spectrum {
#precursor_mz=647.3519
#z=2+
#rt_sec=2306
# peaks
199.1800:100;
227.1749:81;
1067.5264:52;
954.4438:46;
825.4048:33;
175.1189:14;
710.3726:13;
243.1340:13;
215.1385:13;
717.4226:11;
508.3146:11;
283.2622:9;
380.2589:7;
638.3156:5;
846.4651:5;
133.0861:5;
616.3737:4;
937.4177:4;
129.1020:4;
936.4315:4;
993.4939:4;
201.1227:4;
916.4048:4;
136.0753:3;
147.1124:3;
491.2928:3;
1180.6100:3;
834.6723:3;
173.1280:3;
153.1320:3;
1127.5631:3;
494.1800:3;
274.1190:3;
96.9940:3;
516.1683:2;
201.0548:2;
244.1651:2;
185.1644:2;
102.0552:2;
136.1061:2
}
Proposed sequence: ILIEDSDQNLK(+6), almost certain, 99%
Chemical formula: C49[13C]6H94N14O21; Calculated mass: 1292.6919 Da; Mass error: -2.1 ppm; Matched intensity: 79%; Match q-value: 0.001; Protein: AP-3 complex subunit delta-1 (Ap3d1, O54774); Protein positions: 310-320; Protein's organism: Mus musculus; Neutral mass: 1292.689 Da; Stretches of unproven order: S6-D7, N9-L10
Ions assigned:
199.1800	a2+
227.1749	b2+
1067.5264	y9+
954.4438	y8+
825.4048	y7+
710.3726	y6+
243.1340	int. IE
215.1385	int. IE-CO
508.3146	y4+
380.2589	y3+
937.4177	y8-NH3+
936.4315	y8-H2O+
491.2928	y4-NH3+
1180.6100	y10+
153.1320	y1+
102.0552	immonium E
136.1061	y1-NH3+

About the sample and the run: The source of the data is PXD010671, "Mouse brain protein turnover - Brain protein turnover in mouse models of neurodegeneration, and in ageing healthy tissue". The sample was sourced from Mus musculus. Conditions of this sample: medium: heavy lysine (13C6-lysine) diet. Digestion was done with trypsin. Tandem mass spectra were obtained on Q Exactive by means of HCD fragmentation.